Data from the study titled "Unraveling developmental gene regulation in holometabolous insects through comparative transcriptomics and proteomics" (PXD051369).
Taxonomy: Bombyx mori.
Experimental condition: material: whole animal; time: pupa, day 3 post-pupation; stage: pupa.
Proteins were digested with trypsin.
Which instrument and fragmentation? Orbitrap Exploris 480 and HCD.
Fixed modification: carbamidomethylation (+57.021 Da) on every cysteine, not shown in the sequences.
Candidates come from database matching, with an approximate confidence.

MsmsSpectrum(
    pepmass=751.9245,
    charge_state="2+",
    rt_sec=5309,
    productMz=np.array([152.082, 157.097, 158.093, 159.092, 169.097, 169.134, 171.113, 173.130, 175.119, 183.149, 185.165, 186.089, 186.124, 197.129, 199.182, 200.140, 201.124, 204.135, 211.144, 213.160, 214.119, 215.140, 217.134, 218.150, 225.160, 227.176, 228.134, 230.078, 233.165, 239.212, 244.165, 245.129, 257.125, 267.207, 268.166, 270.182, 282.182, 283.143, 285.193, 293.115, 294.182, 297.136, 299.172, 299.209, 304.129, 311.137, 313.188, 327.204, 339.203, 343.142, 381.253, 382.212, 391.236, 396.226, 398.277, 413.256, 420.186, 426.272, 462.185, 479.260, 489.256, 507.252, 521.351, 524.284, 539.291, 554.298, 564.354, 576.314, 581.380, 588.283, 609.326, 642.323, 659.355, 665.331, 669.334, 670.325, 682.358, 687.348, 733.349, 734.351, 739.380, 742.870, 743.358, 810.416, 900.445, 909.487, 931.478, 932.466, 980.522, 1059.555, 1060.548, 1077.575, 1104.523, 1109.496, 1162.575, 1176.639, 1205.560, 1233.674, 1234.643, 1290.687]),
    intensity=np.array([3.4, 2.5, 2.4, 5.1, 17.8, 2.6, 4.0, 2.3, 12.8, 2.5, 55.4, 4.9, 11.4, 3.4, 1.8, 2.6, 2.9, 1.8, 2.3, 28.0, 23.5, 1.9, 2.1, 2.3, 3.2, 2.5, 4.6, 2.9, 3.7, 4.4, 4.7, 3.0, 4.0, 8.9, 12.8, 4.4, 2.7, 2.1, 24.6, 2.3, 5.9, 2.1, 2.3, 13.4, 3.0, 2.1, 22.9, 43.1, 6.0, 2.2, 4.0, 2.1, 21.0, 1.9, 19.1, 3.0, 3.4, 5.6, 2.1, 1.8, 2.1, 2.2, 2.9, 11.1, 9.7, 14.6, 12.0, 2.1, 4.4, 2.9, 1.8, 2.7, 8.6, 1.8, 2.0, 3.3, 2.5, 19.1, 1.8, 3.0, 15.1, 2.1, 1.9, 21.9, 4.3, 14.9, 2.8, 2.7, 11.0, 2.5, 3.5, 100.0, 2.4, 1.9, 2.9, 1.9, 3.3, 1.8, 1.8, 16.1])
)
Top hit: IVGGVPAVAGQYPFK
Confidence: near certain
Close rivals: none found
Error: +3.4 ppm | Explained intensity: 70% | Bonds covered: 12 of 14 | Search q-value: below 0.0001 | Protein: Peptidase S1 domain-containing protein (A0A8R2AUF8) | Protein positions: 53-67
Labelled peaks: internal VG = 157.097, internal GQ-CO = 158.093, internal PA = 169.097, internal VP-CO = 169.134, internal AV = 171.113, a2 = 185.165, internal GQ = 186.089, internal VP = 197.129, b2 = 213.160, internal VGG = 214.119, internal PF-CO = 217.134, internal VAG = 228.134, internal PF = 245.129, internal AGQ = 257.125, internal VPA = 268.166, b3 = 270.182, y2 = 294.182, internal AVAG = 299.172, a4 = 299.209, internal VGGV = 313.188, b4 = 327.204, internal PAVA = 339.203, y3 = 391.236, internal PAVAG = 396.226, a5 = 398.277, internal AGQY = 420.186, b5 = 426.272, internal PAVAGQ = 524.284, y10(2+) = 539.291, y4 = 554.298, y5-NH3 = 665.331, y5 = 682.358, y6 = 739.380, y7 = 810.416, y8 = 909.487, y9 = 980.522, y10-NH3 = 1060.548, y10 = 1077.575, y11 = 1176.639, y12 = 1233.674, y13 = 1290.687